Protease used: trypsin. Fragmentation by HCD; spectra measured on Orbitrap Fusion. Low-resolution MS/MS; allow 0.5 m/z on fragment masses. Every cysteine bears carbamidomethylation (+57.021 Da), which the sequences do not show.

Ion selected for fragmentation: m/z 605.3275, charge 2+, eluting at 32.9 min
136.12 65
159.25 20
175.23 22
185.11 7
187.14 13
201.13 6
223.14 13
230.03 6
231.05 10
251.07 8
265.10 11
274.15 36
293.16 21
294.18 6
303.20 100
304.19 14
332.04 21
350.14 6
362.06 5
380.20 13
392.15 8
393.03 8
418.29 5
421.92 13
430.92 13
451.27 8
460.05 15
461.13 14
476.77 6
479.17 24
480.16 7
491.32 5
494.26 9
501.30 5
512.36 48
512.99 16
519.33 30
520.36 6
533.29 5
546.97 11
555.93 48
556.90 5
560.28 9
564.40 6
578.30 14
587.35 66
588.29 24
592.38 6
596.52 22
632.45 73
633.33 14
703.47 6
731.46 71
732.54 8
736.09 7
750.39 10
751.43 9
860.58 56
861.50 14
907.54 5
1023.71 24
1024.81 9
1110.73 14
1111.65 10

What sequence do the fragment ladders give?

The precursor appears at m/z 605.3275 with charge 2+; its neutral mass is 1208.640 Da.

From a start of water plus a proton (19.018), the y ions read from the C-terminal end:
y1 175.23: +156.21 = R
y2 303.20: +127.97 = K/Q
y3 418.29: +115.09 = D
y4 519.33: +101.04 = T
y5 632.45: +113.12 = L/I
y6 731.46: +99.01 = V
y7 860.58: +129.12 = E
y8 1023.71: +163.13 = Y
y9 1110.73: +87.02 = S
How far from the last y ion to MH+? 98.92 = V

For the b series, read from the N-terminus and start from a proton (1.007):
b? 187.14: +186.13 = possibly W, or A + D, or E + G, or S + V
b? 350.14: +163.00 = Y
b? 479.17: +129.03 = E
b? 578.30: +99.13 = V
b? 907.54: +329.24 = residues not identified by this step
Beyond the last b ion, up to the whole peptide (MH+, less water): 284.10 = possibly F + H, or H + M(+15.99), or K/Q + R

The peptide assignment is VSYEVLTDKR, for which the calculated mass is 1208.640 Da. The mass differences alone cannot distinguish L from I or K from Q.

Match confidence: very strong
Peak labels: 175.23 (y1), 303.20 (y2), 418.29 (y3), 519.33 (y4), 632.45 (y5), 731.46 (y6), 860.58 (y7), 430.92 (y7++), 1023.71 (y8), 512.36 (y8++), 1110.73 (y9), 555.93 (y9++), 187.14 (b2), 350.14 (b3), 479.17 (b4), 578.30 (b5), 907.54 (b8), 501.30 (y4-H2O), 421.92 (y7-H2O++), 546.97 (y9-H2O++), 560.28 (b5-H2O), 159.25 (a2), 451.27 (a4), 596.52 (parent-H2O++), 136.12 (imm. Y), 480.16 (b4 13C), 520.36 (y4 13C), 633.33 (y5 13C), 732.54 (y6 13C), 861.50 (y7 13C), 1024.81 (y8 13C), 1111.65 (y9 13C)